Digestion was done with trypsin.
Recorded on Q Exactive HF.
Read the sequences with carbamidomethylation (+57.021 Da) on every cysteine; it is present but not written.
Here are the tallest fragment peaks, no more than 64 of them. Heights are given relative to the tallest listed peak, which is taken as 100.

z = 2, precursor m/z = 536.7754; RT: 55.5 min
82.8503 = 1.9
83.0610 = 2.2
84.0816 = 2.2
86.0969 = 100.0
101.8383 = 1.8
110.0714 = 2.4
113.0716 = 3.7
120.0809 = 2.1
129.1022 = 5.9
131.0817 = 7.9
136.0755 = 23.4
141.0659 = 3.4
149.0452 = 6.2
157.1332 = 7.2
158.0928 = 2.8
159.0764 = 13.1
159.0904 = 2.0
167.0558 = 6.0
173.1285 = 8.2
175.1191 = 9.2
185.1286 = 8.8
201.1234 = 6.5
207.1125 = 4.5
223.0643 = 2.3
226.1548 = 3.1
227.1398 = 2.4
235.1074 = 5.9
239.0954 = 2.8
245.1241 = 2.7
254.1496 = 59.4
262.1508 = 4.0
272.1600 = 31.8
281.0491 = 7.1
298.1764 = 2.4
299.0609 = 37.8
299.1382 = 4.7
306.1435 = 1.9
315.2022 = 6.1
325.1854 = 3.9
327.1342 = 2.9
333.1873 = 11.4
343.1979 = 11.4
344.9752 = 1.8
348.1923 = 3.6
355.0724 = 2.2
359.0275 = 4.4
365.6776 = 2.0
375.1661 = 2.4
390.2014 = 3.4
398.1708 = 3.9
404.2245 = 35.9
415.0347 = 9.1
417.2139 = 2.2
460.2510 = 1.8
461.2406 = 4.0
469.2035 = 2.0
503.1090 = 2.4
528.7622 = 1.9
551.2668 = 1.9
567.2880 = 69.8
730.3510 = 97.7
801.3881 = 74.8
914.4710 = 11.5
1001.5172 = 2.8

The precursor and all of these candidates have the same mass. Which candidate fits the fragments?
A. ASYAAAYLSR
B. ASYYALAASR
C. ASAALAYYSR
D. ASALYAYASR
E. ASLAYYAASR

E

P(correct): 99%
Peak annotations:
175.1191 → y1
262.1508 → y2
333.1873 → y3
404.2245 → y4
567.2880 → y5
730.3510 → y6
365.6776 → y6^2
801.3881 → y7
914.4710 → y8
159.0764 → b2
272.1600 → b3
343.1979 → b4
158.0928 → y1-17
245.1241 → y2-17
141.0659 → b2-18
254.1496 → b3-18
325.1854 → b4-18
131.0817 → a2
315.2022 → a4
157.1332 → int(LA-28)
173.1285 → int(SL-28)
185.1286 → int(LA)
201.1234 → int(SL)
207.1125 → int(AY-28)
235.1074 → int(AY)
299.1382 → int(YY-28)
306.1435 → int(YAA)
327.1342 → int(YY)
348.1923 → int(LAY)
398.1708 → int(AYY)
86.0969 → imm(L/I)
136.0755 → imm(Y)